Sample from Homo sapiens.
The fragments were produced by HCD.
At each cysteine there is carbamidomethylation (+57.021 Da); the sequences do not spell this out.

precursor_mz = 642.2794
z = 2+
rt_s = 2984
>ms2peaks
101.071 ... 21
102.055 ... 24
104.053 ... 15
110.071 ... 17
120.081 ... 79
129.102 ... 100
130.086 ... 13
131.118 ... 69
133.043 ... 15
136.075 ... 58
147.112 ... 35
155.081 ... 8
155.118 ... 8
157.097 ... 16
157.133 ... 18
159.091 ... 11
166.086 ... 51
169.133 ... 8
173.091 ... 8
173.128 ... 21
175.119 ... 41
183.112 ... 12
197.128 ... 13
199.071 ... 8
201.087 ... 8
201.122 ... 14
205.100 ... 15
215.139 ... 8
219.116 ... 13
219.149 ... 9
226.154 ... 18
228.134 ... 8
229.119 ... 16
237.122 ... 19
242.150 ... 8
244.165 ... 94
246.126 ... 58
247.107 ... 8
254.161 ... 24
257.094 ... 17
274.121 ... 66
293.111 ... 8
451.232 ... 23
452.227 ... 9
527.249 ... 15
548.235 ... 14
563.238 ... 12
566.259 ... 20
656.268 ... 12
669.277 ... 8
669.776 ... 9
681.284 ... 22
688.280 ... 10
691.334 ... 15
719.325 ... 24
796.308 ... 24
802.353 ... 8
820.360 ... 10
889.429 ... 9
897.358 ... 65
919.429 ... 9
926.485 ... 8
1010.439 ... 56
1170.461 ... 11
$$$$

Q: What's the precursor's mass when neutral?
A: Result 1282.544 Da; calc: (m/z − 1.00728) × 2.

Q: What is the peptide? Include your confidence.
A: LCITDDDFER
Chance of being right: 99%

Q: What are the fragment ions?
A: 175.119 -> y1, 451.232 -> y3, 566.259 -> y4, 681.284 -> y5, 796.308 -> y6, 897.358 -> y7, 1010.439 -> y8, 1170.461 -> y9, 274.121 -> b2, 246.126 -> a2, 102.055 -> immonium E, 120.081 -> immonium F, 133.043 -> immonium C(cam)

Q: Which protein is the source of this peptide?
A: Vesicle-associated membrane protein 7 (VAMP7, P51809), residues 63 to 72.

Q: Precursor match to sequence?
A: A theoretical m/z of 642.2823 puts the error at -4.5 ppm.